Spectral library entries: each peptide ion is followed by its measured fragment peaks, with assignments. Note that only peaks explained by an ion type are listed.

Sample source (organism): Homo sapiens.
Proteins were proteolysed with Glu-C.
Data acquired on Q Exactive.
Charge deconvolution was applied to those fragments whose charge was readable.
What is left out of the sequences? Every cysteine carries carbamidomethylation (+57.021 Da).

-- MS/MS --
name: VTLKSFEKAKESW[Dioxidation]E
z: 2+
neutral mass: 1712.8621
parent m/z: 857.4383
173.1284 Th, 7 "a2"
183.1128 Th, 9 "b2-H2O"
201.1234 Th, 11 "b2"
242.1862 Th, 20 "LK internal"
296.1969 Th, 15 "b3-H2O"
306.1079 Th, 7 "SW[Dioxidation] internal"
366.1292 Th, 6 "y2"
442.3022 Th, 4 "b4"
453.1616 Th, 6 "y3"
529.3342 Th, 7 "b5"
710.2991 Th, 18 "y5"
781.3353 Th, 14 "y6"
805.4462 Th, 6 "b7"
909.4315 Th, 13 "y7"
933.5457 Th, 3 "b8"
986.5685 Th, 4 "b9-H2O"
1004.5775 Th, 4 "b9"
1038.4764 Th, 10 "y8"
1132.6736 Th, 4 "b10"
1185.5426 Th, 13 "y9"
1243.7030 Th, 8 "b11-H2O"
1254.5607 Th, 5 "y10-H2O"
1261.7137 Th, 6 "b11"
1272.5737 Th, 44 "y10"
1348.7563 Th, 5 "b12"
1382.6545 Th, 4 "y11-H2O"
1400.6682 Th, 34 "y11"
1513.7535 Th, 23 "y12"
1566.8145 Th, 10 "b13"
1614.8027 Th, 12 "y13"
1713.8698 Th, 100 "parent"
ID confidence: very likely, 90%